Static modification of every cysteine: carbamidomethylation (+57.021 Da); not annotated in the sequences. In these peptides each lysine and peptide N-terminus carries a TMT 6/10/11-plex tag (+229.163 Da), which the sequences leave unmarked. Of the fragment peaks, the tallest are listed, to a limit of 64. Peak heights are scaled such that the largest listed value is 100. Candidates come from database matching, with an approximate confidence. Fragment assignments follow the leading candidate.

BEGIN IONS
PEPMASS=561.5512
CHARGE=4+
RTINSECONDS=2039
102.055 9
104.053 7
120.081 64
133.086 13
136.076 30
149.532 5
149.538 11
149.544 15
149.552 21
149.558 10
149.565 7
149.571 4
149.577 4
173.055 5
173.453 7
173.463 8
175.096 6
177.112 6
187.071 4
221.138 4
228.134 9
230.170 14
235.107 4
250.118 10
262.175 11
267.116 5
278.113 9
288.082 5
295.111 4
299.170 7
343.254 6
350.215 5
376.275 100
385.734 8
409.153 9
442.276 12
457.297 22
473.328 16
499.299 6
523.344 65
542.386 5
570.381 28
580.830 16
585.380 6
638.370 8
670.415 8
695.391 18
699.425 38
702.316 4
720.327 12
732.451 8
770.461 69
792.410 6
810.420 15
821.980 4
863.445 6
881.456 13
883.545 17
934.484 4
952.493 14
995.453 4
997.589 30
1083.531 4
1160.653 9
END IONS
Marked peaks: y1 +K 376.275 | y2 +F 523.344 | y2^2 262.175 | y3 +D 638.370 | y4 +G 695.391 | y5 +D 810.420 | y6 +A 881.456 | y7 +A 952.493 | y8 +M 1083.531 | b1 +L 343.254 | b2 +N 457.297 | b3 +L 570.381 | b4 +E 699.425 | b5 +A 770.461 | b6 +I 883.545 | b7 +N 997.589 | b8 +Y 1160.653 | y5-18 792.410 | y6-18 863.445 | y7-18 934.484 | a3 542.386 | int. DG 173.055 | int. AD 187.071 | int. NL 228.134 | int. NY-28 250.118 | int. YM-28 267.116 | int. NY 278.113 | int. DGD 288.082 | int. YM 295.111 | int. AIN 299.170 | int. NYM 409.153 | imm(E) 102.055 | imm(M) 104.053 | imm(F) 120.081 | imm(Y) 136.076 | cleaved tag 230.170
Interpretation: LNLEAINYMAADGDFK
Conf.: firm
Chemical formula: C95[13C]8H161N21[15N]2O30S | Monoisotopic mass: 2242.1710 Da | Mass error: +2.1 ppm | Bond coverage: 15 of 15 | Source protein: Galectin-1 (LGALS1, P09382) | Species: Homo sapiens | Residues the ladder does not order: none

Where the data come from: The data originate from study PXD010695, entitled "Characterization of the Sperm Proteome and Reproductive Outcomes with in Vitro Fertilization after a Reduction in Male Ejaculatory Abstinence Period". In terms of species, the sample is from Homo sapiens. Experimental condition: material: sperm from semen; clinical group: normal. The proteins were cleaved with trypsin. The measurements used Orbitrap Fusion as the mass spectrometer and HCD for fragmentation.